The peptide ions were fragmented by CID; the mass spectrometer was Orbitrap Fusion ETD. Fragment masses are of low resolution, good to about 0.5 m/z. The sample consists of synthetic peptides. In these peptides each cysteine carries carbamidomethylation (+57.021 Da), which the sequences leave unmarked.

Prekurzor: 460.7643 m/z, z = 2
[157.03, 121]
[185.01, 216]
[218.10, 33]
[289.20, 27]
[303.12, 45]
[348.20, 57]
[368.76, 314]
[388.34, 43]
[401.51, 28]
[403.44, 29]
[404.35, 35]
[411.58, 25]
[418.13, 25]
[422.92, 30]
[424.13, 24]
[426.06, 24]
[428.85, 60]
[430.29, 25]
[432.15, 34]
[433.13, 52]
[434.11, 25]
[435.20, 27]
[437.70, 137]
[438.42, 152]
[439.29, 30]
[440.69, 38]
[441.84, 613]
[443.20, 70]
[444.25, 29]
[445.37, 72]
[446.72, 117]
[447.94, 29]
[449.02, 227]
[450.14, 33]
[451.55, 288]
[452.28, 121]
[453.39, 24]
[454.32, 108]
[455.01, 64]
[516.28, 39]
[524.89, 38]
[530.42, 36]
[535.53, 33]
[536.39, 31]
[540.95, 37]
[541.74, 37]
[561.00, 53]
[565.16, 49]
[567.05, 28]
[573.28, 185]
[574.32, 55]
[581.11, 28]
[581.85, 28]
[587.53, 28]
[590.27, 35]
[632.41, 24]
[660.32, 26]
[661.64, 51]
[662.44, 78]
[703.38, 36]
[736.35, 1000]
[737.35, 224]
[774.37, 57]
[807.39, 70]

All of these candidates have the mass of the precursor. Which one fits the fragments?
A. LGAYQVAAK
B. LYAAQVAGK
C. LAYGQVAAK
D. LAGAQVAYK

C
The number of matched b and y ions is 9 for A, 5 for B, 14 for C and 6 for D.

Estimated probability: 99%
Ions assigned: a2 157.03; b2 185.01; y2 218.10; y3 289.20; b3 348.20; y7²⁺ 368.76; p-H2O²⁺ 451.55; y6 573.28; y6 isotope 574.32; b6 632.41; b7 703.38; y7 736.35; y7 isotope 737.35; b8 774.37; y8 807.39